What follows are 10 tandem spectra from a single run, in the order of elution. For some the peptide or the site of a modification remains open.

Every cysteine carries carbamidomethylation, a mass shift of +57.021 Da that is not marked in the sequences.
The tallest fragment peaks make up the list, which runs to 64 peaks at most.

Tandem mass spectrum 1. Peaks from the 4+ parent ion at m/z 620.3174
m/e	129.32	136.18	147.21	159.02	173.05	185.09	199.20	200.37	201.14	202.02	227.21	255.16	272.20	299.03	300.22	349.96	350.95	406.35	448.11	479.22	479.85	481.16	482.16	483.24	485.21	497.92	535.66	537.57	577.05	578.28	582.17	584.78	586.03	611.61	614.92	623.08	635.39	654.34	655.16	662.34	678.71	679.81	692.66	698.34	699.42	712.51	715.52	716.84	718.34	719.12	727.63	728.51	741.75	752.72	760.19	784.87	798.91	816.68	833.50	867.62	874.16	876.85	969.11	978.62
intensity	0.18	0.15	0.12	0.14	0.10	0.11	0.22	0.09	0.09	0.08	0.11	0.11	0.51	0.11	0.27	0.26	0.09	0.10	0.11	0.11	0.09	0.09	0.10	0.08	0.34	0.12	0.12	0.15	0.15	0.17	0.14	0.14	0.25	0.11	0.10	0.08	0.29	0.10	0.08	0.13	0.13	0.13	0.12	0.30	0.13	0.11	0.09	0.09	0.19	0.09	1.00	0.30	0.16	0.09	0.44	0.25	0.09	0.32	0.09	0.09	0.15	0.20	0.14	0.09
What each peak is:
147.21  y1 +K
406.35  y3 +MK
635.39  y11(2+)
727.63  y13(2+) +PS
485.21  y13(3+)
300.22  b2 +WI
272.20  a2
136.18  immonium Y
159.02  immonium W
Call: WIILNSPSNPSGAAYTRDEMKK [0.90]
Monoisotopic mass: 2477.2373 Da
Error: +1.3 ppm
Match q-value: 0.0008
Measured neutral mass: 2477.240 Da

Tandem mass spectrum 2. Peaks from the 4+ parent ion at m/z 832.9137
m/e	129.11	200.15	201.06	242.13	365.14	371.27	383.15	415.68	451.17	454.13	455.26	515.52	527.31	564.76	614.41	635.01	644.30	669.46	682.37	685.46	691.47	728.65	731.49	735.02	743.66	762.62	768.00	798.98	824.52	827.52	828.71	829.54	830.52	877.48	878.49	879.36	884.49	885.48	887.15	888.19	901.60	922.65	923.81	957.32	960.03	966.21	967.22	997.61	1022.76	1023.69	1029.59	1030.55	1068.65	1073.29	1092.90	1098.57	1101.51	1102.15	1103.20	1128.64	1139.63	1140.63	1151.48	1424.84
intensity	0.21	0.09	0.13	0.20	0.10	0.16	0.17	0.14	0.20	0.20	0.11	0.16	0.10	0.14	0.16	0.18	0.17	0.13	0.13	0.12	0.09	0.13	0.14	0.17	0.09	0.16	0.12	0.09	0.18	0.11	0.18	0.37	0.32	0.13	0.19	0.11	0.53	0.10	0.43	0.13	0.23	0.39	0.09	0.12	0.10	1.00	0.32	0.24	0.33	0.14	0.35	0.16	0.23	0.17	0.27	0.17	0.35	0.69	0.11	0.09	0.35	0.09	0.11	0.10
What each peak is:
614.41  y5
685.46  y6 +A
829.54  y15(2+)
1101.51  y21(2+)
731.49  b7
901.60  b9 +VA
1029.59  b10 +Q
515.52  b10(2+)
1128.64  b11 +V
884.49  b9-17
827.52  b17-18(2+)
200.15  a2
644.30  y18(3+) or b13(2+)
1098.57  y10-17 or b22-18(2+)
828.71  prec-18(4+)
885.48  b9-17 iso1
1030.55  b10 iso1
Call: KVASSEEVAQVGTISANGDKEIGEMIAHAMQK [0.90]
Monoisotopic mass: 3327.6439 Da
Error: -5.5 ppm
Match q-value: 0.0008
Measured neutral mass: 3327.626 Da

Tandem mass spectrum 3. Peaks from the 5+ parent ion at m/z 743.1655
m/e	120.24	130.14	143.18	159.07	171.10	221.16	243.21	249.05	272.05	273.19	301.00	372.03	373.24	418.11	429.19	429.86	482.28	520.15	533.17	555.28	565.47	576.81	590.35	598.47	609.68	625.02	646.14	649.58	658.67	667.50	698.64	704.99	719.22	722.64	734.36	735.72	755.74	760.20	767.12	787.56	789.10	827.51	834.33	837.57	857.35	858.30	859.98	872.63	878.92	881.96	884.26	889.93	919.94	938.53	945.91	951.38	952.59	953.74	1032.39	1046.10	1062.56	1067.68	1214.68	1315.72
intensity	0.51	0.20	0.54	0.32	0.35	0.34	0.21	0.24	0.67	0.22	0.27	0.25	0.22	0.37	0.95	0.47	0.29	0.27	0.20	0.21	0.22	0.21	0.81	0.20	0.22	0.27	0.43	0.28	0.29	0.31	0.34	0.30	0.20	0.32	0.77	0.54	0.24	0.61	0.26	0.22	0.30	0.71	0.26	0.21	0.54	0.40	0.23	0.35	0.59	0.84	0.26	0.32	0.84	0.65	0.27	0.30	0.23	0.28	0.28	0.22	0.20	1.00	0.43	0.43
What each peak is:
533.17  y5
760.20  y8 +GLG
857.35  y9 +P
429.19  y9(2+)
953.74  y18(2+)
555.28  b5
767.12  b7 +PD
482.28  b9(2+) +VP
1062.56  b10 +V
625.02  b11(2+) +W
827.51  b23(3+)
881.96  b24(3+) +Y
418.11  y4 or b4
590.35  y17(3+) or y6
159.07  immonium W
Call: FQAAHPDVPVWTAAIDSHLNDHGYIVPGLGDAGDR [0.90]
Monoisotopic mass: 3710.7866 Da
Error: +1.2 ppm
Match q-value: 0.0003
Measured neutral mass: 3710.791 Da

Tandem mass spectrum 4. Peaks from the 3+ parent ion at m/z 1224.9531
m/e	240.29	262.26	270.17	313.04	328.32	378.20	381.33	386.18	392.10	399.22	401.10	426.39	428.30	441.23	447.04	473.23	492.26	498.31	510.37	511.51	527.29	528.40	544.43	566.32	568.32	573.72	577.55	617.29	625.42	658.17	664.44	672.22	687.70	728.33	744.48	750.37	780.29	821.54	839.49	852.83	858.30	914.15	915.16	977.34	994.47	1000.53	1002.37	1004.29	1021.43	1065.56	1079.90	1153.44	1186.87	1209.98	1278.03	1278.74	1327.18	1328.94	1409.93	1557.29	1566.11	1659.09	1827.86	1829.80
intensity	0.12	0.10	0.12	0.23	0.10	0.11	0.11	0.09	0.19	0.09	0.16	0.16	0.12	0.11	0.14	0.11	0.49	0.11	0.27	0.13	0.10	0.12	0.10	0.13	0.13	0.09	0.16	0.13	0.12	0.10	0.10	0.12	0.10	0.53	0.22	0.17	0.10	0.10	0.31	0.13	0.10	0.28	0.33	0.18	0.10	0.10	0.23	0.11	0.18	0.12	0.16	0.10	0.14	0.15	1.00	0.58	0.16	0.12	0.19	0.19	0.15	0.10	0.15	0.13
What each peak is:
262.26  y2 +SR
577.55  y5 +TTL
1659.09  y16
914.15  y18(2+) +PA
1278.03  y25(2+)
1327.18  y26(2+) +V
744.48  b8
240.29  b3-18
428.30  b5-18
527.29  b6-18
839.49  b9-18
915.16  b18-18(2+)
977.34  y28(3+) or y9
Call: GSITSVQAIYVPADDLTDPAPAASFAHLDATTTLSR [0.60]
Measured neutral mass: 3671.837 Da

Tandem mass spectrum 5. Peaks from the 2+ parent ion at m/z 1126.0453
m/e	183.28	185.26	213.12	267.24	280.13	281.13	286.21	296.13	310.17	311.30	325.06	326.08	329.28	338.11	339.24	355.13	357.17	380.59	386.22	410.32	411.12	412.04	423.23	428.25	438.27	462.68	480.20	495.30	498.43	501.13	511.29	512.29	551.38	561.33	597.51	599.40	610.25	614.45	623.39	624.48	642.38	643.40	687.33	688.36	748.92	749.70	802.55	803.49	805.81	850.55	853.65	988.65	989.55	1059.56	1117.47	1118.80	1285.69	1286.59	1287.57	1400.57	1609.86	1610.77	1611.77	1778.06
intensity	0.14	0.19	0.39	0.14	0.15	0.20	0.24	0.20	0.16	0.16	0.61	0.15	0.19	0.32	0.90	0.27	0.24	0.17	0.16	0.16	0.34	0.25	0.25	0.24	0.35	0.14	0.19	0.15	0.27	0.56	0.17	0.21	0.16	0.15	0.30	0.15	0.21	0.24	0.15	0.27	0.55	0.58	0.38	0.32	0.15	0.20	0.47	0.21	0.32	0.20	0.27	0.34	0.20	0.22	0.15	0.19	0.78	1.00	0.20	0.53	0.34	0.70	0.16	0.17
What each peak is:
338.11  y2 +YR
501.13  y3 +Y
687.33  y4 +W
802.55  y5 +D
988.65  y6 +W
1059.56  y7 +A
1285.69  y9 +PE
643.40  y9(2+)
1609.86  y12 +PIN
805.81  y12(2+)
213.12  b2 +VL
357.17  b4 +GS
642.38  b7 +VGE
339.24  b4-18
438.27  b5-18
495.30  b6-18
624.48  b7-18
185.26  a2
329.28  a4
428.25  a5
614.45  a7
803.49  y5 iso1
989.55  y6 iso1
Call: VLGSVGEPINPEAWDWYYR [0.99]
Monoisotopic mass: 2250.0746 Da
Error: +0.7 ppm
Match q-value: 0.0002
Measured neutral mass: 2250.076 Da

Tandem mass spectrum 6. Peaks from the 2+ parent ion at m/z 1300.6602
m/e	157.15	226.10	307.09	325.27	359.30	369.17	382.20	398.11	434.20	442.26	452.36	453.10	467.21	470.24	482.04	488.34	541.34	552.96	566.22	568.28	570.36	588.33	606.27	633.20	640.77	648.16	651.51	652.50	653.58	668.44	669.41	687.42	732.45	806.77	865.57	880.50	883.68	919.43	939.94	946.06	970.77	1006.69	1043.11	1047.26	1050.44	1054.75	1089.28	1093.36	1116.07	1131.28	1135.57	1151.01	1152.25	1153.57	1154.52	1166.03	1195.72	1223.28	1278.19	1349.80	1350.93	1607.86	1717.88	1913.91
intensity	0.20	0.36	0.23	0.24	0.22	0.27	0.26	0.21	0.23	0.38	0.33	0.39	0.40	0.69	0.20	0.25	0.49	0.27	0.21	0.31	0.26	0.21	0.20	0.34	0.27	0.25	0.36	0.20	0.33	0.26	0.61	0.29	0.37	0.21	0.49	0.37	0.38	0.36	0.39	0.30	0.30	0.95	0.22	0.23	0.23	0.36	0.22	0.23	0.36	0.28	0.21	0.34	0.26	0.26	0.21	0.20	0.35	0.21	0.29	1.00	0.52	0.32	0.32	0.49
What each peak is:
467.21  y3 +YER
653.58  y4 +W
1006.69  y8
1153.57  y9 +F
1349.80  y11 +PV
1717.88  y15
1913.91  y17 +PV
687.42  b7
883.68  b9 +PV
157.15  y1-18
1135.57  y9-18
568.28  b6-18
669.41  b7-18
865.57  b9-18
1154.52  y9 iso1
1350.93  y11 iso1
Call: VQTDAATPVPSAIPVFPAANWYER [0.90]
Monoisotopic mass: 2599.3071 Da
Error: -0.5 ppm
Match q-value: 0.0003
Measured neutral mass: 2599.306 Da

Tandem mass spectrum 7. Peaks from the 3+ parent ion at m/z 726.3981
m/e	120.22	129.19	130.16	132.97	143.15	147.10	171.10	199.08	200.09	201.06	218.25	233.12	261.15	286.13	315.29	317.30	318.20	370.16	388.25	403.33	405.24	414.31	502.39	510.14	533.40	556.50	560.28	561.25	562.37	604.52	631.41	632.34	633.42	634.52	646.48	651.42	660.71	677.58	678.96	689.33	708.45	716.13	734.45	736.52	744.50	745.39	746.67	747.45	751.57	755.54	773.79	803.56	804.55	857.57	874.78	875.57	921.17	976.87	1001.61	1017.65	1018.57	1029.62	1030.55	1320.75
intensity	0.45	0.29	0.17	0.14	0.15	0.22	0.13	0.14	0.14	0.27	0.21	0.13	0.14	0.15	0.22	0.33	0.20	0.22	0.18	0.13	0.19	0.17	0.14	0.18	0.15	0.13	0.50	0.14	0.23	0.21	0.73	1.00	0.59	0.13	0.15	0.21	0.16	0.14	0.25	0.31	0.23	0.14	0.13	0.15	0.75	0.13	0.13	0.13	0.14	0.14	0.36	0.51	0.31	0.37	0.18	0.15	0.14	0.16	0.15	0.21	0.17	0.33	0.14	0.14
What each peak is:
147.10  y1 +K
218.25  y2 +A
317.30  y3 +V
560.28  y5 +GW
631.41  y6 +A
744.50  y7 +L
857.57  y8 +I
1029.62  y10 +GD
315.29  b3 +KVS
533.40  b5 +FA
632.34  b6 +V
1001.61  b10
1320.75  b13 +FGD
129.19  y1-18
708.45  b14-18(2+)
773.79  y15(2+) or b15(2+)
120.22  immonium F
561.25  y5 iso1
745.39  y7 iso1
1030.55  y10 iso1
Call: KVSFAVPTGNFGDILAGWVAK [0.99]
Monoisotopic mass: 2176.1681 Da
Error: +2.0 ppm
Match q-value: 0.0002
Measured neutral mass: 2176.172 Da

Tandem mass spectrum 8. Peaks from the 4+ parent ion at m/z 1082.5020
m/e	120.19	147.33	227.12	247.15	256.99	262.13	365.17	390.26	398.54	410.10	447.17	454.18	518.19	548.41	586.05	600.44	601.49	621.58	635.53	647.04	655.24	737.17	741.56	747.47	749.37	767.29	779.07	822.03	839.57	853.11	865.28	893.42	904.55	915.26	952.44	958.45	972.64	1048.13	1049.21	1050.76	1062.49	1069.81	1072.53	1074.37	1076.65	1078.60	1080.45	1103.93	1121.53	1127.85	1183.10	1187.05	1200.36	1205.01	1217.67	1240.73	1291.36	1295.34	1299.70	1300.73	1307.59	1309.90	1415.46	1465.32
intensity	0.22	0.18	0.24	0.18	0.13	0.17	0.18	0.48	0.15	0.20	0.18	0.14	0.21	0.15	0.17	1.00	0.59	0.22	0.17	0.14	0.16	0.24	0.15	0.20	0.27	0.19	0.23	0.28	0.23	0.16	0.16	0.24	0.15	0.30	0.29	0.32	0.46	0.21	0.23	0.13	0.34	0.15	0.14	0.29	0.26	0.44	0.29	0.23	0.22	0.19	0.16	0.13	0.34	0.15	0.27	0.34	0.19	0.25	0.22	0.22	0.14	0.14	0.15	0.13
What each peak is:
147.33  y1 +K
390.26  y3 +DQ
600.44  y5 +PI
747.47  y6 +F
247.15  b2 +FV
1240.73  b11
1299.70  b24(2+)
120.19  immonium F
Call: FVEFYGPGLDDMPVADRATISNMAPEYGATCGFFPIDQK [0.60]
Measured neutral mass: 4325.979 Da

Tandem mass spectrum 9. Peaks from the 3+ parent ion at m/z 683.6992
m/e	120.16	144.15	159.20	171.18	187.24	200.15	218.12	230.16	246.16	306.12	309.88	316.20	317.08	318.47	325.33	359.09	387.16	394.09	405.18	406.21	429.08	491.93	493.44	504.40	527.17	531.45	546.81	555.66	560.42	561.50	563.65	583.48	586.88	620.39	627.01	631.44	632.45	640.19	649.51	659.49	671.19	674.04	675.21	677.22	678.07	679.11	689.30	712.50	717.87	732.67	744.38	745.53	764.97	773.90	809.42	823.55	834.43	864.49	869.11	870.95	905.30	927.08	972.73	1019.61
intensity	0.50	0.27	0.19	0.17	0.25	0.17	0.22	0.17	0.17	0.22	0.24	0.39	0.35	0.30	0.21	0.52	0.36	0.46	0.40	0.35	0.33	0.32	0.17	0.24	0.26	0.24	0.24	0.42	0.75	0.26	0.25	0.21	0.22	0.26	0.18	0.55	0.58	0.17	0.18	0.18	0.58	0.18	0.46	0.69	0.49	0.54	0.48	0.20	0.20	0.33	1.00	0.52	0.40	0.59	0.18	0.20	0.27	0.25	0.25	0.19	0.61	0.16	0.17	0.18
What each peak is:
218.12  y2 +AK
560.42  y5 +GWV
631.44  y6 +A
744.38  y7 +L
972.73  y9 +DI
187.24  b2 +VS
405.18  b4 +FA
504.40  b5 +V
200.15  y2-18
387.16  b4-18
306.12  a3
316.20  y6(2+) or b3-18
773.90  b16(2+) or y15(2+)
120.16  immonium F
561.50  y5 iso1
Call: VSFAVPTGNFGDILAGWVAK [0.99]
Monoisotopic mass: 2048.0731 Da
Error: +1.3 ppm
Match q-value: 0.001
Measured neutral mass: 2048.076 Da

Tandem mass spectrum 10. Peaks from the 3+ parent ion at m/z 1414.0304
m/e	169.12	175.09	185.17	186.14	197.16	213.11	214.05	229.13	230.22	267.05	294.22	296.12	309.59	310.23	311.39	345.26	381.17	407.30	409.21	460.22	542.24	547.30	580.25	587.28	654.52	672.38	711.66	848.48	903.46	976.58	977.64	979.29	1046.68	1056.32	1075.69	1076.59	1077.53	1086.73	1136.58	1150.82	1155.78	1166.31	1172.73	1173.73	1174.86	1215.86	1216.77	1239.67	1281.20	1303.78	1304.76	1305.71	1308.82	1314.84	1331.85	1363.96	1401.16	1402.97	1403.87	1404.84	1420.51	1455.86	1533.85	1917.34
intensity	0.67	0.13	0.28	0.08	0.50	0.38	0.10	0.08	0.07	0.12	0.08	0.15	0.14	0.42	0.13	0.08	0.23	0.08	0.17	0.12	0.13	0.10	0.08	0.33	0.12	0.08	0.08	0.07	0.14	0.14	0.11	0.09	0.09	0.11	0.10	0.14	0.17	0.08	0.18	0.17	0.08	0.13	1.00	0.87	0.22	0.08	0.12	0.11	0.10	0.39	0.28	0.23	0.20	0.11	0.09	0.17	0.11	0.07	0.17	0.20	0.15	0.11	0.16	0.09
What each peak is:
175.09  y1 +R
345.26  y3 +AV
460.22  y4 +D
547.30  y5 +S
848.48  y8 +TSL
976.58  y10 +GA
1075.69  y11 +V
1172.73  y12 +P
587.28  y12(2+)
1303.78  y13 +M
1402.97  y14 +V
1533.85  y15 +M
213.11  b2 +VL
310.23  b3 +P
409.21  b4 +V
1155.78  y12-17
1076.59  b10-18
1077.53  b10-17
185.17  a2
1173.73  y12 iso1
Call: VLPVPMMNIVNGGAHADNPIDFQEFMVMPVGATSLSDAVR [0.90]
Monoisotopic mass: 4239.0625 Da
Error: +1.6 ppm
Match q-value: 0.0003
Measured neutral mass: 4239.069 Da

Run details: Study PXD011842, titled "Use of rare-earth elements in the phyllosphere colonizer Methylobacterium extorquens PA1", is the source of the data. The biological material was derived from Methylorubrum extorquens PA1. Experimental condition: strain: PA1; material: bacterial cells. Cleaved with trypsin. Instrument: Orbitrap Fusion (fragmentation by HCD). Low-resolution MS/MS; allow 0.5 m/z on fragment masses.